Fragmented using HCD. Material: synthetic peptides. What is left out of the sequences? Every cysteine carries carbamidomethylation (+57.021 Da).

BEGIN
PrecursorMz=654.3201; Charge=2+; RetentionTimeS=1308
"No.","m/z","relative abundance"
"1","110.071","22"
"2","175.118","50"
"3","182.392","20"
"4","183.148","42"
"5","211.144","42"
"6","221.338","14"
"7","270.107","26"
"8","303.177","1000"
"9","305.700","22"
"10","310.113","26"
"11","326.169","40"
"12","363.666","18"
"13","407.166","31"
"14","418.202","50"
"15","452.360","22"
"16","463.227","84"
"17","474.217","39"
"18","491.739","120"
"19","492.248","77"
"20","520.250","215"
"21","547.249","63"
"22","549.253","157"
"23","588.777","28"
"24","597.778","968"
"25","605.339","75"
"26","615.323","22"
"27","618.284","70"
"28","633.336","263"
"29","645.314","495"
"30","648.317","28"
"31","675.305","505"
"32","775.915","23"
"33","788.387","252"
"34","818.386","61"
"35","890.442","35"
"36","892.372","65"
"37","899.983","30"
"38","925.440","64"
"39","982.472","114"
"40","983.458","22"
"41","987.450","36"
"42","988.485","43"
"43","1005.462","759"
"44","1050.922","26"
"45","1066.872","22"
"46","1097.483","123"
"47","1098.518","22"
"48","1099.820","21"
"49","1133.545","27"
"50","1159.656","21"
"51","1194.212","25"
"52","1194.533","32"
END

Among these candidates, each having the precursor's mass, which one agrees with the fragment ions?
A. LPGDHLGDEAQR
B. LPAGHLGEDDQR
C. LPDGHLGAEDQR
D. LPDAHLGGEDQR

LPDGHLGAEDQR, labeled C. Matching the b and y ions to the spectrum gives 15 for A, 10 for B, 21 for C and 14 for D.

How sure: near certain
Assignments:
303.177: y(2)+
597.778: y(11)++
1005.462: b(10)+
675.305: y(6)+
645.314: precursor-H2O++
633.336: b(6)+
788.387: y(7)+
520.250: b(5)+
549.253: y(10)++
1097.483: y(10)+
491.739: y(9)++
982.472: y(9)+
463.227: y(8)++
605.339: a(6)+
618.284: y(5)+
925.440: y(8)+
547.249: y(4)+
175.118: y(1)+
418.202: y(3)+
183.148: a(2)+
211.144: b(2)+
326.169: b(3)+
987.450: b(10)-H2O+
890.442: b(9)+
1194.533: y(11)+
407.166: int PDGH
588.777: y(11)-H2O++
310.113: int DGH
270.107: int PDG
615.323: b(6)-H2O+
110.071: imm H